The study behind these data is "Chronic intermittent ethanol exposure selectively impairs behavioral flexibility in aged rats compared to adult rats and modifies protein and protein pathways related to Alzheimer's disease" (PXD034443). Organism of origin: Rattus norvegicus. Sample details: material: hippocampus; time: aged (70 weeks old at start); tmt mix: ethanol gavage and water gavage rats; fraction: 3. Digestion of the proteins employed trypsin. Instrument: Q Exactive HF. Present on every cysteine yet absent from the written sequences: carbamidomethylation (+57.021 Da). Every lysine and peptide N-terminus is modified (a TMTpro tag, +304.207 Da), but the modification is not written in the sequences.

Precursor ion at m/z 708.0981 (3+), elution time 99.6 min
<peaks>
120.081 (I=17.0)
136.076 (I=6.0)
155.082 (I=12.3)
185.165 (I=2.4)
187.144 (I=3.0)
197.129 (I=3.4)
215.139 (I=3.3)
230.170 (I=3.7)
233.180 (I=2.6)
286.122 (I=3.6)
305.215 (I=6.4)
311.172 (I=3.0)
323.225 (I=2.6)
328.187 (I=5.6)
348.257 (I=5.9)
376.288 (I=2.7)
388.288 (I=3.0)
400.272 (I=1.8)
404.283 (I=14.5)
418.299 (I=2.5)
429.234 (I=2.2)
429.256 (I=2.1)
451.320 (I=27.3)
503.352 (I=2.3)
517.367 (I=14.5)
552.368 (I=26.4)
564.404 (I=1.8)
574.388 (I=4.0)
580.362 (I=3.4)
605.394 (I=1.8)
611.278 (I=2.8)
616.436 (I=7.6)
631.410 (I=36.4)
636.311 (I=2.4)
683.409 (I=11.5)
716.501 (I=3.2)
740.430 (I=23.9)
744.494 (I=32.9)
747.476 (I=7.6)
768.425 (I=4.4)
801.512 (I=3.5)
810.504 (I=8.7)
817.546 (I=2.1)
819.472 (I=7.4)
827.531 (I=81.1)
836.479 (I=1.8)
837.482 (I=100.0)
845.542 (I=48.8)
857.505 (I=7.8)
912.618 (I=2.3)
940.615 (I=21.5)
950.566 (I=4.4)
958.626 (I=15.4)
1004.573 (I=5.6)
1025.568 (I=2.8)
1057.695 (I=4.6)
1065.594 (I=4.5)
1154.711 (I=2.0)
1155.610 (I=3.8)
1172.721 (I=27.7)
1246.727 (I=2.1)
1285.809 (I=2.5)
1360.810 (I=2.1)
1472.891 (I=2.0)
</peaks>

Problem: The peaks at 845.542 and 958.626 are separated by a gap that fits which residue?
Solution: The gap comes to 113.084. The residue that fits is leucine or isoleucine (L/I), residue mass 113.084.

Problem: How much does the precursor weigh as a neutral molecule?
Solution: It comes to 2121.272 Da, via (m/z − 1.00728) × 3.

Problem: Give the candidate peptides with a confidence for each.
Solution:
  VLNLTLVDLPGMTK [99%]

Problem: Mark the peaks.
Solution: {"155.082": "int(PG)", "187.144": "int(LT-CO)", "197.129": "int(LT-H2O)", "215.139": "int(LT)", "286.122": "int(PGM)", "305.215": "intact tag", "328.187": "int(LVD)", "376.288": "a1", "404.283": "b1", "429.234": "int(TLVD)", "451.320": "y1", "517.367": "b2", "552.368": "y2", "631.410": "b3", "683.409": "y3", "716.501": "a4", "740.430": "y4", "744.494": "b4", "817.546": "a5", "819.472": "y5-H2O", "827.531": "b5-H2O", "837.482": "y5", "845.542": "b5", "940.615": "b6-H2O", "950.566": "y6", "958.626": "b6", "1057.695": "b7", "1065.594": "y7", "1154.711": "b8-H2O", "1172.721": "b8", "1285.809": "b9"}

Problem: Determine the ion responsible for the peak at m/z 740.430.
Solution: That's y4 at m/z 740.430, in other words the last 4 residues (GMTK), charge 1+.

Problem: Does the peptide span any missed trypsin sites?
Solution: Zero missed sites.